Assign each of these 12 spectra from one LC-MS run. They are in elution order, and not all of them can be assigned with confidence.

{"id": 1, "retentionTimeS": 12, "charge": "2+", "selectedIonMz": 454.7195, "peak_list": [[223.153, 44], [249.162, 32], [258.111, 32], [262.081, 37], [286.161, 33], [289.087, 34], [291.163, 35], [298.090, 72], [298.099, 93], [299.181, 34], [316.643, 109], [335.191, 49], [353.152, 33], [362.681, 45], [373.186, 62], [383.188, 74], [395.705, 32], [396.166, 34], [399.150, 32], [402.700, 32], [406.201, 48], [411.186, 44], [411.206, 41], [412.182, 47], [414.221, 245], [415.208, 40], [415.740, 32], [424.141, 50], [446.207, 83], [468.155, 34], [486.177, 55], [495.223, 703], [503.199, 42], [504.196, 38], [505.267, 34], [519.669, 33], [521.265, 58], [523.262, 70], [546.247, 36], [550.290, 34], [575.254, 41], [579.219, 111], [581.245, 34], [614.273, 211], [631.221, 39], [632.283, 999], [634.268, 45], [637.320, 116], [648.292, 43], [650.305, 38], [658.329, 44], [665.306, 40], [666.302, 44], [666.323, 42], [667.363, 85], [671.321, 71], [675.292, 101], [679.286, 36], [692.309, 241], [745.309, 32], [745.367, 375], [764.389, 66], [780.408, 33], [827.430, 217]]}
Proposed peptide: YLHC[Carbamidomethyl]TSK
Confidence: 85%
Mods: carbamidomethylation on C4
Matched intensity: 49%
Fragment annotation:
mz,ion
249.162,a_2
298.099,internal HC[Carbamidomethyl]
316.643,y_5(2+)
335.191,y_3
373.186,y_6(2+)
446.207,precursor-NH3(2+)
486.177,internal HC[Carbamidomethyl]TS
495.223,y_4
614.273,y_5-H2O
632.283,y_5
675.292,b_5
745.367,y_6

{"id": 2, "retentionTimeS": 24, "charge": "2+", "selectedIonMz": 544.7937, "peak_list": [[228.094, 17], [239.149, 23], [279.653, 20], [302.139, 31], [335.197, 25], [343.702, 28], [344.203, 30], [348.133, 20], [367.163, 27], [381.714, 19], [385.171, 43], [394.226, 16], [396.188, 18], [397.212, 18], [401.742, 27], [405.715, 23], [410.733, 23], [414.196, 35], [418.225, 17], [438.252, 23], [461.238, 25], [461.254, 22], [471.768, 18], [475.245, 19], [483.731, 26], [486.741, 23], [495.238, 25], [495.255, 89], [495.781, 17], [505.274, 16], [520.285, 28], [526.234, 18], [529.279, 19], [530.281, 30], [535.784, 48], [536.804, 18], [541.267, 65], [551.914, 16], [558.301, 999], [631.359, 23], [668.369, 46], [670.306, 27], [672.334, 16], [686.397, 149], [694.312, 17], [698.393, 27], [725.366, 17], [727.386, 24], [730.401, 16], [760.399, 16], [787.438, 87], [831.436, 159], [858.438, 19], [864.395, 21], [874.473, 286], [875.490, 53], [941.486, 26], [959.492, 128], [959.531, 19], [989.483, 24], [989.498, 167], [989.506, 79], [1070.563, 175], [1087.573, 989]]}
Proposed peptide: VDSTKPQASR
Confidence: 90%
Mods: none
Matched intensity: 45%
Fragment annotation:
mz,ion
279.653,y_5(2+)
302.139,b_3
343.702,y_6(2+)
385.171,b_4-H2O
394.226,y_7(2+)
461.254,y_4
486.741,y_9-NH3(2+)
495.255,y_9(2+)
535.784,precursor-H2O(2+)
541.267,y_5-NH3
558.301,y_5
686.397,y_6
787.438,y_7
874.473,y_8
989.498,y_9

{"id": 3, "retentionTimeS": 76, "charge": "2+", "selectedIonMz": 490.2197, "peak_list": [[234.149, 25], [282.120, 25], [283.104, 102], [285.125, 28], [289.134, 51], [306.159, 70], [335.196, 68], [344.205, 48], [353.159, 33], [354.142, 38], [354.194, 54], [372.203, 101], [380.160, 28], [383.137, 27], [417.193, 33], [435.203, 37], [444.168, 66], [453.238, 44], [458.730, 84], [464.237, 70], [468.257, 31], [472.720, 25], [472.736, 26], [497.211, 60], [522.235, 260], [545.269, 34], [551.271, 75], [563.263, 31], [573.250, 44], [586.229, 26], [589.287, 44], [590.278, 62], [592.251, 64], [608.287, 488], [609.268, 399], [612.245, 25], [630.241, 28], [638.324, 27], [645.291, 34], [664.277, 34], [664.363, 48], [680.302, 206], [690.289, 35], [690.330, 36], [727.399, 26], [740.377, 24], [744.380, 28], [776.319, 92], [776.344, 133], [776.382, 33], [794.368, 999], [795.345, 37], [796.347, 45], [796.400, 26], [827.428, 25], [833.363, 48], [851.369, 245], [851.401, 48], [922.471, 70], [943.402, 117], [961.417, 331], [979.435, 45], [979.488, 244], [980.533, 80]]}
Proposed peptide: QGNESSAMR
Confidence: 85%
Mods: none
Matched intensity: 17%
Fragment annotation:
mz,ion
282.120,b_3-H2O
283.104,b_3-NH3
289.134,y_2-NH3
306.159,y_2
464.237,y_4
551.271,y_5
680.302,y_6
776.344,y_7-H2O
833.363,y_8-H2O
851.369,y_8

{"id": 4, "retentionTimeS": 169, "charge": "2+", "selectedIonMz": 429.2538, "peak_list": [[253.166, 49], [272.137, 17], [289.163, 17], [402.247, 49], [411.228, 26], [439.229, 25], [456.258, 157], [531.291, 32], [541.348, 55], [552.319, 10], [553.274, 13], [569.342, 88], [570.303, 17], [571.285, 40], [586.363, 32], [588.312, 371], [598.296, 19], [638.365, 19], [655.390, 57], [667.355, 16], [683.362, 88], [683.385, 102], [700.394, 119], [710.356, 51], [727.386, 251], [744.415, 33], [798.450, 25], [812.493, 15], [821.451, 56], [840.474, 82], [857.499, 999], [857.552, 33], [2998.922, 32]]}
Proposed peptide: LRGEINR
Confidence: 99%
Mods: none
Matched intensity: 79%
Fragment annotation:
mz,ion
253.166,b_2-NH3
272.137,y_2-NH3
289.163,y_2
402.247,y_3
439.229,b_4-NH3
456.258,b_4
531.291,y_4
541.348,a_5
552.319,b_5-NH3
569.342,b_5
570.303,y_5-H2O
571.285,y_5-NH3
588.312,y_5
655.390,a_6
683.385,b_6
727.386,y_6-NH3
744.415,y_6
857.499,precursor

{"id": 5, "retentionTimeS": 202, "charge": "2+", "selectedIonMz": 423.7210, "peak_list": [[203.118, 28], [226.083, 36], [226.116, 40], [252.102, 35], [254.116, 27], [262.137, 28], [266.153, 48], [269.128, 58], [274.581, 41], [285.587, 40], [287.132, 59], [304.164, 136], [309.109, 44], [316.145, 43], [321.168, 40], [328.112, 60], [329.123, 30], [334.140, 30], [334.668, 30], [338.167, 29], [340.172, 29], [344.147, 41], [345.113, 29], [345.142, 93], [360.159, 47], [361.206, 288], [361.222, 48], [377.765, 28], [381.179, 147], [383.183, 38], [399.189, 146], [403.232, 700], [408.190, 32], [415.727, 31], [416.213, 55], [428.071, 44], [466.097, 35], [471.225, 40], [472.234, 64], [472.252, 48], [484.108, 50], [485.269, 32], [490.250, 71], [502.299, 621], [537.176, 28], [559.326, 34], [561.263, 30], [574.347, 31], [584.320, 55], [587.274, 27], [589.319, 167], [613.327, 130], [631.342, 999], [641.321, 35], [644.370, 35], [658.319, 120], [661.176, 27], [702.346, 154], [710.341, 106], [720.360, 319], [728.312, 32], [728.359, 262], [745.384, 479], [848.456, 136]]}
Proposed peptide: TNEVVER
Confidence: 90%
Mods: none
Matched intensity: 52%
Fragment annotation:
mz,ion
287.132,y_2-NH3
304.164,y_2
328.112,b_3-NH3
345.142,b_3
403.232,y_3
485.269,y_4-NH3
502.299,y_4
613.327,y_5-H2O
631.342,y_5
728.359,y_6-NH3
745.384,y_6

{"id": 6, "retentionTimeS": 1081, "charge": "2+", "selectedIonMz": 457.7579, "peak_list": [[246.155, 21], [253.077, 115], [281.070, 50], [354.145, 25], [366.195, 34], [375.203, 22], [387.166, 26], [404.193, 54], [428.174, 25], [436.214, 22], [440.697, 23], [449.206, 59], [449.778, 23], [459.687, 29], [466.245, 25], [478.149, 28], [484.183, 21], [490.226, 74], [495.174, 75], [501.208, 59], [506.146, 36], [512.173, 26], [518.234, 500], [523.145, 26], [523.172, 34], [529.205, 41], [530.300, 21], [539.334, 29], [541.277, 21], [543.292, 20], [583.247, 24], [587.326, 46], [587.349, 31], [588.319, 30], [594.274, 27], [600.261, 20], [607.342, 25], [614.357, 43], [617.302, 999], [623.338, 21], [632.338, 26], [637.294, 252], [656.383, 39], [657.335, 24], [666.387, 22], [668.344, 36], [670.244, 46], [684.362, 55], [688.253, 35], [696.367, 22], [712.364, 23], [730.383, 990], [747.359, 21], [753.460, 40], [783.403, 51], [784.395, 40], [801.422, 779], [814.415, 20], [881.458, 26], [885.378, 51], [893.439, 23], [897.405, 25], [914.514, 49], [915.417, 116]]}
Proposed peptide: IAIVNNDR
Confidence: 95%
Mods: none
Matched intensity: 63%
Fragment annotation:
mz,ion
387.166,y_3-NH3
404.193,y_3
501.208,y_4-NH3
518.234,y_4
617.302,y_5
730.383,y_6
783.403,y_7-H2O
784.395,y_7-NH3
801.422,y_7
914.514,precursor

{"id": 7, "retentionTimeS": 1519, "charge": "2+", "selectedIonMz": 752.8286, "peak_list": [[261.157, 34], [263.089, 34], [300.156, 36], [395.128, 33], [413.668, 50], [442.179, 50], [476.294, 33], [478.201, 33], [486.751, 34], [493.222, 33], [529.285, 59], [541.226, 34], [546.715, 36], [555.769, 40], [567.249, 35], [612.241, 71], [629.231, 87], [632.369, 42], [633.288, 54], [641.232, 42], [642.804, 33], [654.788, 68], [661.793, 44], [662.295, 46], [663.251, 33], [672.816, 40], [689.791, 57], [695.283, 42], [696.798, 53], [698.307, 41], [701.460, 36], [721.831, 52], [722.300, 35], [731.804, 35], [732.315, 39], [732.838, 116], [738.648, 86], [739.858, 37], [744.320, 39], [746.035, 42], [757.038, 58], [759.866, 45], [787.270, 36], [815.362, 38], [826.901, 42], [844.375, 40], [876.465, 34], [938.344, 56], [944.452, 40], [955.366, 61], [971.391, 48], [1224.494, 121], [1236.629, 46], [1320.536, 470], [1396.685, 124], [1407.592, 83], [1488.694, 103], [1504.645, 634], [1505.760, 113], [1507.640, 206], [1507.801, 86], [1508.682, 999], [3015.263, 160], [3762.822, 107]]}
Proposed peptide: LAPHMC[Carbamidomethyl]C[Carbamidomethyl]TWSNK
Confidence: 55%
Fragment annotation:
mz,ion
261.157,y_2
478.201,y_7(2+)
612.241,y_9(2+)
744.320,precursor-NH3(2+)
938.344,y_7-NH3
955.366,y_7
971.391,b_8
1320.536,y_10
1504.645,precursor

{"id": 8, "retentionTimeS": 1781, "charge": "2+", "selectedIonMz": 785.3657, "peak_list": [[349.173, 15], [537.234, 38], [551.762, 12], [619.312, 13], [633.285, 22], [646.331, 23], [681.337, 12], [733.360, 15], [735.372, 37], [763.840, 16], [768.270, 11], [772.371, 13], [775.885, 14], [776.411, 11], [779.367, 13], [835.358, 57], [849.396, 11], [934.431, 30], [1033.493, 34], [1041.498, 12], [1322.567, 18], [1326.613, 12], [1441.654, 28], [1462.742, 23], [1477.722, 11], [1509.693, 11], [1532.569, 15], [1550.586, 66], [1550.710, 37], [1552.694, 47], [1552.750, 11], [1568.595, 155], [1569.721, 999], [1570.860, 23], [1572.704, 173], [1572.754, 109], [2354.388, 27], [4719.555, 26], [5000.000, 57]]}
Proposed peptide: SFVRDDDVVC[Carbamidomethyl]ETK
Confidence: 90%
Mods: carbamidomethylation on C10
Matched intensity: 54%
Fragment annotation:
mz,ion
537.234,y_4
735.372,y_6
835.358,b_7
934.431,b_8
1033.493,b_9
1322.567,b_11
1569.721,precursor

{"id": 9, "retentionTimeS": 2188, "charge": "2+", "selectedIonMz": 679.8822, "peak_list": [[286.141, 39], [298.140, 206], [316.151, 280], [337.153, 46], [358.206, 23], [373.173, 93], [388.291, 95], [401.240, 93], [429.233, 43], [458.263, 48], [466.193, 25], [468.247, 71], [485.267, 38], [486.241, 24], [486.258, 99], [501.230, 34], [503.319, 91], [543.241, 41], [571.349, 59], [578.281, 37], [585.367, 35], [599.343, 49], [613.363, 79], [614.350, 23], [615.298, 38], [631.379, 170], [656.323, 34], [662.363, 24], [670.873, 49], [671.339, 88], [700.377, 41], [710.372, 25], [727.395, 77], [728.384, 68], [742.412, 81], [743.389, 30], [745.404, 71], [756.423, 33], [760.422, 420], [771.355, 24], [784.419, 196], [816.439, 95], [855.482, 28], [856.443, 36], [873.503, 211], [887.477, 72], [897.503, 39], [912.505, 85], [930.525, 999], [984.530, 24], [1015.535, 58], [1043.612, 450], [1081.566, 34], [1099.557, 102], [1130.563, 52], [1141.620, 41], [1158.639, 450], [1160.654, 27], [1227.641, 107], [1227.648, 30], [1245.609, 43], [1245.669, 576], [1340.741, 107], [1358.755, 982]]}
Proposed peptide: TVDLGLGSIENIK
Confidence: 70%
Fragment annotation:
mz,ion
286.141,internal DLG
298.140,b_3-H2O
316.151,b_3
401.240,a_4
429.233,b_4
458.263,a_5
468.247,b_5-H2O
485.267,y_4-H2O
486.258,b_5
571.349,a_6
599.343,b_6
670.873,precursor-H2O(2+)
742.412,y_7-H2O
743.389,b_8
760.422,y_7
855.482,y_8-H2O
873.503,y_8
912.505,y_9-H2O
930.525,y_9
1043.612,y_10
1081.566,b_11-H2O
1099.557,b_11
1141.620,y_11-NH3
1158.639,y_11
1358.755,precursor

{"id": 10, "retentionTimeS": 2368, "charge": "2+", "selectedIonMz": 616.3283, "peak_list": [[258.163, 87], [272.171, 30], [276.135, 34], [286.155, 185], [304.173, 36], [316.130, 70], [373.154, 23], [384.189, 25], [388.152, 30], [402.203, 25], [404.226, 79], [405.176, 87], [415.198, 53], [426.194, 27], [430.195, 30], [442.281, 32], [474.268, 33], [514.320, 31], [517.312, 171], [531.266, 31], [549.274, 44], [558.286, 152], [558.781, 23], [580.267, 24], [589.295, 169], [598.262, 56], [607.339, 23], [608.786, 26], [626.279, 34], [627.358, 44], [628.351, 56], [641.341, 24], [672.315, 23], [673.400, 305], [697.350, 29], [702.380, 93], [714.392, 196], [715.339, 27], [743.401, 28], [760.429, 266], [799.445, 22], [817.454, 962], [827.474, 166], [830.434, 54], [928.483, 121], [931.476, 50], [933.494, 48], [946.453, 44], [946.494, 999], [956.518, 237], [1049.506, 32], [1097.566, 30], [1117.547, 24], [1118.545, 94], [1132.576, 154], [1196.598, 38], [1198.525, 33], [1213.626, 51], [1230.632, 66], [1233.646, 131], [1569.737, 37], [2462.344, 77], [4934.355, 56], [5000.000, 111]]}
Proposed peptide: FQELSNAGIPR
Confidence: 90%
Mods: none
Matched intensity: 13%
Fragment annotation:
mz,ion
272.171,y_2
276.135,b_2
388.152,b_3-NH3
405.176,b_3
442.281,y_4
627.358,y_6
714.392,y_7
827.474,y_8
956.518,y_9

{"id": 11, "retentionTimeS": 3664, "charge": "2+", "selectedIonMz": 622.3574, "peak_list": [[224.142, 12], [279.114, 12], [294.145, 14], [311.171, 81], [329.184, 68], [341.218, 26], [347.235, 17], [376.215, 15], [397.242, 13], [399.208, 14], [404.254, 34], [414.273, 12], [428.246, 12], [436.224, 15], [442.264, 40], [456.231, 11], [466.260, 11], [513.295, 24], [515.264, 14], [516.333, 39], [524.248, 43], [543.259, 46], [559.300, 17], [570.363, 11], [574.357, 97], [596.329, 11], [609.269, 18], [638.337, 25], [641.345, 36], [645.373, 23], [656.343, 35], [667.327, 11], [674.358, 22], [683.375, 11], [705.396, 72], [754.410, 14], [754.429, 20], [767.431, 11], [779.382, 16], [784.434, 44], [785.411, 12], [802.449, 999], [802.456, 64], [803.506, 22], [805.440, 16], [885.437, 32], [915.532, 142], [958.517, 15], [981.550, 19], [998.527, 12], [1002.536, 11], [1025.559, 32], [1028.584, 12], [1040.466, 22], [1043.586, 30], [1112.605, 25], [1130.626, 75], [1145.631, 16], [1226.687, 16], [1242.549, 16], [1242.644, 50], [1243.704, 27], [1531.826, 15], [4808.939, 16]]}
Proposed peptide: LSQLPMGLGSLK
Confidence: 50%
Next best: ISQLPMGLGSLK (confidence 50%)
Fragment annotation for the leading candidate:
mz,ion
311.171,b_3-H2O
329.184,b_3
347.235,y_3
399.208,internal LPMG
404.254,y_4
414.273,a_4
442.264,b_4
456.231,internal PMGLG
513.295,y_10-H2O(2+)
543.259,internal PMGLGS
574.357,y_6
705.396,y_7
784.434,y_8-H2O
785.411,y_8-NH3
802.449,y_8
915.532,y_9
1043.586,y_10
1112.605,y_11-H2O
1130.626,y_11
1243.704,precursor

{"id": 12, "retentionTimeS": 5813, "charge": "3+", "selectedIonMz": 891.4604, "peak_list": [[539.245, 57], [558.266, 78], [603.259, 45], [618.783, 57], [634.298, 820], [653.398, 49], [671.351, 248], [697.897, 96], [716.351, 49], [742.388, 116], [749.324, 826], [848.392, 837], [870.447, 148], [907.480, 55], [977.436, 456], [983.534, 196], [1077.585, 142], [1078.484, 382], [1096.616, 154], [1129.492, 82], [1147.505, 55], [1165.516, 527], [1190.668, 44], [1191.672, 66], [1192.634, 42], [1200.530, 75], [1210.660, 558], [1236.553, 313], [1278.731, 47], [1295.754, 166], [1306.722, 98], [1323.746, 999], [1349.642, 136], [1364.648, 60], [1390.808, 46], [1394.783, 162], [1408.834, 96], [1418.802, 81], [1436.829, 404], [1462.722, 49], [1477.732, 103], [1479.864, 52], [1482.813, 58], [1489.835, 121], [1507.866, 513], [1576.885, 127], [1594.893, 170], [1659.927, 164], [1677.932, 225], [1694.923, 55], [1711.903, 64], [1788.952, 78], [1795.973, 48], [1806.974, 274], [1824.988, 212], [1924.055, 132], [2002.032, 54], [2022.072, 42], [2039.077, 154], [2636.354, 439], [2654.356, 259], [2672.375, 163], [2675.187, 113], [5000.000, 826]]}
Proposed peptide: IREVDFSAC[Carbamidomethyl]SLTSQGAHIIADLIR
Confidence: 45%
Fragment annotation:
mz,ion
697.897,y_13(2+)
742.388,b_6-H2O
1078.484,b_9
1147.505,b_10-H2O
1165.516,b_10
1394.783,y_13
1489.835,y_14-H2O
1507.866,y_14
1576.885,y_15-H2O
1594.893,y_15
2672.375,precursor

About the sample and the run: In terms of species, the sample is from Adineta vaga. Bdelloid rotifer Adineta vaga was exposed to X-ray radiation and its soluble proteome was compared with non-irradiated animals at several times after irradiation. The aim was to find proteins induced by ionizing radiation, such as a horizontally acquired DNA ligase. Soluble protein extraction by Dounce lysis, dialysis, FASP tryptic digestion, nanoUHPLC (C18 25 cm) on timsTOF Pro (Bruker) nanoLC-MS/MS. Sample details: material: whole animal soluble protein extract. Proteolytic enzyme: trypsin. Analysis was carried out on timsTOF Pro.